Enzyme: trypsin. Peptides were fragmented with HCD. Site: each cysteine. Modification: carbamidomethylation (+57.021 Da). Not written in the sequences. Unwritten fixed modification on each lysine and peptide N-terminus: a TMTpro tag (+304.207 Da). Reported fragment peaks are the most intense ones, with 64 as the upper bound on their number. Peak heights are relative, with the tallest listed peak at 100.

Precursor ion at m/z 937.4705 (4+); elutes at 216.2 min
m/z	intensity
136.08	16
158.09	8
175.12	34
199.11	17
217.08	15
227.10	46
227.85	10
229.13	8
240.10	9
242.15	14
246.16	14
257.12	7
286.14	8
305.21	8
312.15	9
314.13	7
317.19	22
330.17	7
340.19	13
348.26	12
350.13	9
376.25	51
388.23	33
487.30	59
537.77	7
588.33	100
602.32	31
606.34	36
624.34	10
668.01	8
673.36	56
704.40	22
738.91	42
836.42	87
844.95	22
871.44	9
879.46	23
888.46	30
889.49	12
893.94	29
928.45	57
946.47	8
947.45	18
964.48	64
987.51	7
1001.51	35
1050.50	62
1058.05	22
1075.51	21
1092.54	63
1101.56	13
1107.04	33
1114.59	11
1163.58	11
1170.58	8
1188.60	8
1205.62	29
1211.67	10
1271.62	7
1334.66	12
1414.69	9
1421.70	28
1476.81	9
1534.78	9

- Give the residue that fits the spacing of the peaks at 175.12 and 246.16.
  The spacing of 71.04 matches alanine (A), whose residue mass is 71.04.

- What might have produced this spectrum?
  APDPEGLARPVS(ph)PDSPEIISELQQYADVAAAR
Est. probability: 99%
Competing matches: none

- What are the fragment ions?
  136.08,immonium Y
158.09,y1-NH3
175.12,y1
199.11,PE-CO internal
217.08,SE internal
227.10,PE internal
229.13,y2-NH3
242.15,LQ internal
246.16,y2
257.12,QQ internal
286.14,ADV internal
305.21,cleaved tag
312.15,ISE-H2O internal
314.13,SPE internal
317.19,y3
330.17,ISE internal
340.19,PEI internal
348.26,a1
350.13,YAD internal
376.25,b1
388.23,y4
487.30,y5
537.77,y10-H2O^2
588.33,b3
602.32,y6
606.34,b9^2
624.34,PEGLAR internal
673.36,y7
704.40,b11^2
738.91,b12-H3PO4^2
836.42,y8
844.95,b14-H3PO4^2
871.44,b6
888.46,b15-H3PO4^2
893.94,b14^2
928.45,b15-H2O^2
946.47,y9-H2O
947.45,y9-NH3
964.48,y9
1001.51,b17-H3PO4^2
1050.50,b17^2
1058.05,b18-H3PO4^2
1075.51,y10-NH3
1092.54,y10
1107.04,b18^2
1114.59,b19-H3PO4^2
1163.58,b19^2
1188.60,y11-NH3
1205.62,y11
1211.67,b9
1271.62,b21^2
1334.66,y12
1421.70,y13
1476.81,b12-H3PO4
1534.78,y14

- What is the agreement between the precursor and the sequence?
  Against the calculated m/z of 937.4704, the error is +0.1 ppm.